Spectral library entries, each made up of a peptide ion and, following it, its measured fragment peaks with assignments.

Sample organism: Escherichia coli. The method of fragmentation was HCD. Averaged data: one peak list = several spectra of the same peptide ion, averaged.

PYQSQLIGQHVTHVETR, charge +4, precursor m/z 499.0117
137.079 ... 7% / 147.044 ... 4% / 147.113 ... 7% / 158.092 ... 8% y1-NH3 / 165.055 ... 13% /
169.061 ... 5% / 169.097 ... 6% / 170.092 ... 12% / 171.076 ... 4% / 171.113 ... 4% internal-IG /
175.119 ... 29% y1 / 181.061 ... 7% / 181.097 ... 15% / 182.081 ... 18% / 183.113 ... 4% internal-VT-H2O /
186.087 ... 9% internal-GQ / 186.124 ... 4% / 197.128 ... 6% / 198.087 ... 9% / 199.071 ... 7% /
199.180 ... 8% / 201.123 ... 4% internal-VT / 209.140 ... 19% internal-HV-CO / 214.118 ... 34% / 221.103 ... 4% internal-TH-H2O /
233.128 ... 62% a2 / 237.134 ... 19% internal-HV / 239.114 ... 4% internal-TH / 239.150 ... 7% / 246.156 ... 4% /
247.107 ... 9% / 249.098 ... 8% / 259.140 ... 4% y2-NH3 / 261.123 ... 24% b2 / 265.118 ... 7% /
275.102 ... 7% / 276.166 ... 56% y2 / 278.150 ... 7% / 285.155 ... 34% / 288.108 ... 4% /
292.129 ... 12% internal-YQ / 299.171 ... 5% internal-IGQ / 301.775 ... 9% / 305.135 ... 15% / 305.181 ... 4% /
306.119 ... 5% / 309.119 ... 10% / 323.146 ... 32% internal-GQH / 326.146 ... 7% internal-QSQ-H2O / 327.130 ... 15% /
329.181 ... 9% internal-SQL / 344.157 ... 6% internal-QSQ / 353.218 ... 13% / 389.181 ... 43% b3 / 394.219 ... 5% /
405.209 ... 25% y3 / 408.235 ... 5% / 422.214 ... 13% internal-GQHV / 436.229 ... 6% internal-IGQH / 440.214 ... 5% /
446.272 ... 8% / 458.203 ... 12% b4-H2O / 471.266 ... 8% / 475.230 ... 10% / 476.211 ... 14% b4 /
489.759 ... 21% y8^2 / 493.240 ... 25% / 504.277 ... 24% y4 / 507.303 ... 5% / 513.314 ... 12% /
523.262 ... 5% / 535.298 ... 6% / 545.277 ... 5% y9-NH3^2 / 559.356 ... 4% / 573.789 ... 4% y10-NH3^2 /
582.299 ... 29% y10^2 / 586.262 ... 11% b5-H2O / 587.248 ... 6% b5-NH3 / 600.346 ... 63% / 604.272 ... 33% b5 /
638.841 ... 18% y11^2 / 641.336 ... 30% y5 / 670.386 ... 5% / 684.272 ... 5% / 689.360 ... 5% a6 /
695.381 ... 7% y12^2 / 699.348 ... 5% b6-H2O / 700.335 ... 4% b6-NH3 / 702.283 ... 17% / 706.354 ... 14% /
713.430 ... 22% / 717.356 ... 17% b6 / 742.384 ... 100% y6 / 784.467 ... 26% / 802.927 ... 5% y14^2 /
841.452 ... 48% y7 / 888.431 ... 4% / 910.463 ... 20% / 978.511 ... 20% y8 / 1163.591 ... 8% y10
Assignment confidence: high

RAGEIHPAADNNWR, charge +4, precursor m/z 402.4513
115.087 ... 16% / 116.071 ... 18% / 120.081 ... 31% / 129.102 ... 54% / 130.066 ... 39% /
130.087 ... 13% / 136.076 ... 19% / 141.103 ... 31% internal-PA-CO / 147.113 ... 13% / 149.454 ... 9% /
157.134 ... 20% / 158.093 ... 15% y1-NH3 / 159.092 ... 11% imm(W) / 159.114 ... 12% / 169.098 ... 35% internal-PA /
172.590 ... 31% y2-NH3^2 / 173.129 ... 14% / 173.686 ... 9% / 175.119 ... 69% y1 / 183.150 ... 11% /
185.165 ... 12% / 221.099 ... 24% / 223.955 ... 11% / 251.151 ... 11% internal-IH / 274.189 ... 27% /
295.103 ... 22% / 302.578 ... 11% / 318.683 ... 16% / 332.680 ... 53% b6^2 / 355.161 ... 25% internal-PAAD /
361.199 ... 54% y2 / 381.207 ... 13% b7^2 / 386.215 ... 16% a4 / 396.561 ... 14% / 414.154 ... 10% /
414.204 ... 50% b4 / 416.726 ... 52% b8^2 / 419.247 ... 11% internal-IHPA / 419.995 ... 37% / 420.992 ... 46% /
452.246 ... 28% b9^2 / 475.236 ... 16% y3 / 499.298 ... 17% a5 / 509.760 ... 39% b10^2 / 510.255 ... 16% b10^2 13C /
527.293 ... 58% b5 / 547.790 ... 11% / 555.233 ... 15% / 570.869 ... 11% / 636.357 ... 19% a6 /
646.606 ... 10% / 664.353 ... 100% b6 / 670.260 ... 19%
Assignment confidence: high